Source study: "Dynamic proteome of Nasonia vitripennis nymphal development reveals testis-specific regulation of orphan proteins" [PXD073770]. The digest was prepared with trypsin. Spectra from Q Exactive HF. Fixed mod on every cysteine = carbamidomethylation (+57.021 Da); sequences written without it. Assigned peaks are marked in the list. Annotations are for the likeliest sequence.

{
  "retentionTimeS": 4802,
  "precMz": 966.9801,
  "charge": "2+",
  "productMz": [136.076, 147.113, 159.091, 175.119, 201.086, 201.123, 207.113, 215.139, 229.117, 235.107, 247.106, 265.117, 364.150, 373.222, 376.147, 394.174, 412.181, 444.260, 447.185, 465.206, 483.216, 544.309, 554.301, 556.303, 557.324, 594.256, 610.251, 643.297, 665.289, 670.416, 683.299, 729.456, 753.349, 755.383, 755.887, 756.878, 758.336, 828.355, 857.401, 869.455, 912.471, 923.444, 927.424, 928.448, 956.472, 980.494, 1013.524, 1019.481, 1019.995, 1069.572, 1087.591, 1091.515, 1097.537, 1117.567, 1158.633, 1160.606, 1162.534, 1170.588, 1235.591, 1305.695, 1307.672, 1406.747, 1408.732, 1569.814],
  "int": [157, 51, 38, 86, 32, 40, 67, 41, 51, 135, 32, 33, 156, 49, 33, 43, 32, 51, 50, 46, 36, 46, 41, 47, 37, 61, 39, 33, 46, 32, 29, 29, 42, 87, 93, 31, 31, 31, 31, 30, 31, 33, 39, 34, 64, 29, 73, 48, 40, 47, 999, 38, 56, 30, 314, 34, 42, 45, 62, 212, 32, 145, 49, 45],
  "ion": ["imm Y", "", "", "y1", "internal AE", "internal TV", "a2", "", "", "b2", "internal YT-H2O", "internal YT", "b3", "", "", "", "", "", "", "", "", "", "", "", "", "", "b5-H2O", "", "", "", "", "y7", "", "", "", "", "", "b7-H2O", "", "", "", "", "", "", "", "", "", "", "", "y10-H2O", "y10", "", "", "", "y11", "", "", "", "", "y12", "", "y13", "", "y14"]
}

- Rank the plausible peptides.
  YAEYTFAPCTGTVLALR
Conf.: almost certain, 99%

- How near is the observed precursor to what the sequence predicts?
  The computed m/z is 966.9798; the error is therefore +0.3 ppm.

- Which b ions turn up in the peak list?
  b2 and b3.

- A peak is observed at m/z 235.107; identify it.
  The m/z 235.107 peak is b2, meaning the first 2 residues (YA), charge 1+.